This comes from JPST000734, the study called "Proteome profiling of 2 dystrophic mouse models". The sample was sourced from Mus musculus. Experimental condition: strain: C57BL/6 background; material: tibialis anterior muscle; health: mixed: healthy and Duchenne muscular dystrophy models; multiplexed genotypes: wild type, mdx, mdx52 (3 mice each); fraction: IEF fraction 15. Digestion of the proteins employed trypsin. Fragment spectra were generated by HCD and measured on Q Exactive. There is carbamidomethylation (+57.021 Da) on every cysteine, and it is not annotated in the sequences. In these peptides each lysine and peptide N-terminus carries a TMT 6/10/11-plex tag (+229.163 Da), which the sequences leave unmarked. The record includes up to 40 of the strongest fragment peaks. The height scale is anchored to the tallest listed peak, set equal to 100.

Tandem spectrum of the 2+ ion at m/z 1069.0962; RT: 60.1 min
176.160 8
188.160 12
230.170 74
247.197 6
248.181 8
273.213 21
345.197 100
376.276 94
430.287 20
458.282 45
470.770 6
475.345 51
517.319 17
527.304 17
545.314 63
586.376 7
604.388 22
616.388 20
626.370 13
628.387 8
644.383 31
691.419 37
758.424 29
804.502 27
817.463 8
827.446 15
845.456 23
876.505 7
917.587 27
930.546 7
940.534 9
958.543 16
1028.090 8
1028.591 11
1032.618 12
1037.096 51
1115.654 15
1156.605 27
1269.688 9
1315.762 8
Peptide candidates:
1. DLSVNSLM[Oxidation]DILSEVK [confident, 99%]
PTMs: oxidation on M8 | Molecular formula: C87[13C]8H163N19[15N]2O31S | Precursor mass error: +1.2 ppm | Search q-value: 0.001 | Organism: Mus musculus | Order not fixed by the main ion series: none
Fragment annotation: 230.17 tag ion | 345.20 b1 | 376.28 y1 | 430.29 a2 | 458.28 b2 | 475.35 y2 | 517.32 a3 | 527.30 b3-H2O | 545.31 b3 | 586.38 y3-H2O | 604.39 y3 | 616.39 a4 | 626.37 b4-H2O | 644.38 b4 | 691.42 y4 | 758.42 b5 | 804.50 y5 | 817.46 a6 | 827.45 b6-H2O | 845.46 b6 | 917.59 y6 | 930.55 a7 | 940.53 b7-H2O | 958.54 b7 | 1032.62 y7 | 1037.10 precursor-CH4SO++ | 1115.65 y8-CH4SO | 1156.61 b9-CH4SO | 1269.69 b10-CH4SO | 1315.76 y10-CH4SO